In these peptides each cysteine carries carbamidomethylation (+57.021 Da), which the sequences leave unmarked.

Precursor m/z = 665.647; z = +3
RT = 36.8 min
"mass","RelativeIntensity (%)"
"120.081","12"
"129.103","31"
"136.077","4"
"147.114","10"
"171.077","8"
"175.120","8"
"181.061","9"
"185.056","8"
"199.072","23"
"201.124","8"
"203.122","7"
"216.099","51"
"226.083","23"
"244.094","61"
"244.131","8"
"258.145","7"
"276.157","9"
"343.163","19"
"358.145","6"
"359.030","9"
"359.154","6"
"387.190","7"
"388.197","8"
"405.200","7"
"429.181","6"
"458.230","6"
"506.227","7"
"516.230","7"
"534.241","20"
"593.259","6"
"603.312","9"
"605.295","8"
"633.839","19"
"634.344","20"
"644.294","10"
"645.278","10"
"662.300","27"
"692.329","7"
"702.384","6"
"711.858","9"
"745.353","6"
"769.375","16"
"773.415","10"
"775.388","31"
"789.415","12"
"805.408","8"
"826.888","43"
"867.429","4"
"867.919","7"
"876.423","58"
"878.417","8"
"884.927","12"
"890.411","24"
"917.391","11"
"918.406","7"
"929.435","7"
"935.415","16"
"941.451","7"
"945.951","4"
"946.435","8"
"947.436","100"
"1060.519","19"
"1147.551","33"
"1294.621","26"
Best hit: NEVN[Deamidated]DKFSIGDLQEEEK - confident, 99%
Modified residues: deamidation on N4; Calculated monoisotopic mass: 1993.9116 Da; Intensity explained: 72%; Bond coverage: 15 of 16; Protein: MAP3K12-binding inhibitory protein 1 (MBIP, Q9NS73); Residues: 113-129; Taxon: Homo sapiens; Stretches of unproven order: N1-E2
Annotation:
947.436 y8
244.094 b2
876.423 y15^2+
216.099 a2
826.888 y14^2+
1147.551 y10
775.388 y6
129.103 y1-18
662.300 y5
1294.621 y11
890.411 y7
226.083 b2-18
534.241 y4
1060.519 y9
343.163 b3
769.375 y13^2+
935.415 b8
120.081 imm. F
147.114 y1
645.278 y5-17
644.294 y5-18
276.157 y2
711.858 y12^2+
388.197 y6^2+
201.124 internal SI
244.131 internal DK
405.200 y3
516.230 y4-18
387.190 y3-18
258.145 y2-18
506.227 internal N[Deamidated]DKF
359.154 internal N[Deamidated]DK

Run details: Sample organism: Homo sapiens. Cleavage enzyme: trypsin. Precursor fragmentation: HCD.